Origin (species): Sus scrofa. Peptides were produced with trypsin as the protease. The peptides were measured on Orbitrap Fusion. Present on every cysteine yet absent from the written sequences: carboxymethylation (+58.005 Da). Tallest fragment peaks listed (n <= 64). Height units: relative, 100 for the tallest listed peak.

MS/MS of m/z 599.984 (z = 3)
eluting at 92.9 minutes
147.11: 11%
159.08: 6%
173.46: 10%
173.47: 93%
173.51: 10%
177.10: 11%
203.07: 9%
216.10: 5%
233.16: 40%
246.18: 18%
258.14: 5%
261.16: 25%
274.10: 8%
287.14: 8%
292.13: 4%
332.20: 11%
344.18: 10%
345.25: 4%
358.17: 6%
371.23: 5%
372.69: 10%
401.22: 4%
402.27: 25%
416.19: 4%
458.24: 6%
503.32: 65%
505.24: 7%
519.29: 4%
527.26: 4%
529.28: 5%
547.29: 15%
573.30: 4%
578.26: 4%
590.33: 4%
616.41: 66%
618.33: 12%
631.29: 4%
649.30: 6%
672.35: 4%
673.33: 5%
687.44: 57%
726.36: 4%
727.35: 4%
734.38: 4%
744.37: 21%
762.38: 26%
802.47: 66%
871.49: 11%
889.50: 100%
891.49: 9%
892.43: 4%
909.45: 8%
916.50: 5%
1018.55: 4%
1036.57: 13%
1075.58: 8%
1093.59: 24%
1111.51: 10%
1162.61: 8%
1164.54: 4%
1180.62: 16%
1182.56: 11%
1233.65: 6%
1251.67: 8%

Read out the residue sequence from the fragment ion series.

Neutral precursor mass: 1796.930 Da, from m/z 599.984 at charge 3+.

y series from the C-terminal end, starting value H2O + H+ (19.018):
y1 147.11: +128.09 = K
y2 246.18: +99.07 = V
y3 345.25: +99.07 = V
y4 402.27: +57.02 = G
y5 503.32: +101.05 = T
y6 616.41: +113.09 = L/I
y7 687.44: +71.03 = A
y8 802.47: +115.03 = D
y9 889.50: +87.03 = S
y10 1036.57: +147.07 = F
y11 1093.59: +57.02 = G
y12 1180.62: +87.03 = S
y13 1251.67: +71.05 = A
Step from the last y ion to MH+: 546.27 = a gap, left open

In the b series, reading runs from the N-terminus and begins at a proton (1.007):
b2 261.16: +260.15 = a gap that could be F + L/I
b3 332.20: +71.04 = A
b5 547.29: +215.09 = a gap that could be N + T, or Q + S
b6 618.33: +71.04 = A
b8 762.38: +144.05 = a gap that could be G + S
b9 909.45: +147.07 = F
b11 1111.51: +202.06 = a gap that could be A + M, or D + S

These steps get as far as [gap 260.15]A[gap 215.09]ASGFSDALTGVVK, leaving the gaps open. Read L as L or I.

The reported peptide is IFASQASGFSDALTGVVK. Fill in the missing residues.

260.15 Da is IF, whose residues add up to 260.152.
215.09 Da is SQ, whose residues add up to 215.091.
Total: 1796.931 Da calculated, 1796.930 Da from the precursor.

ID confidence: near certain
Interpreted peaks:
889.50	y9
802.47	y8
616.41	y6
503.32	y5
687.44	y7
233.16	a2
762.38	b8
402.27	y4
261.16	b2
1093.59	y11
744.37	b8-H2O
246.18	y2
1180.62	y12
547.29	b5
1036.57	y10
618.33	b6
332.20	b3
147.11	y1
871.49	y9-H2O
1111.51	b11
203.07	internal-SD
909.45	b9
1251.67	y13
1075.58	y11-H2O
287.14	internal-ASQ
1162.61	y12-H2O
274.10	internal-SDA
1233.65	y13-H2O
358.17	internal-ASQA
159.08	internal-AS
529.28	b5-H2O
258.14	internal-TGV
216.10	internal-SQ
371.23	internal-LTGV
345.25	y3
401.22	b4-H2O
734.38	a8
590.33	a6
1164.54	b12-H2O
292.13	internal-SGF
519.29	a5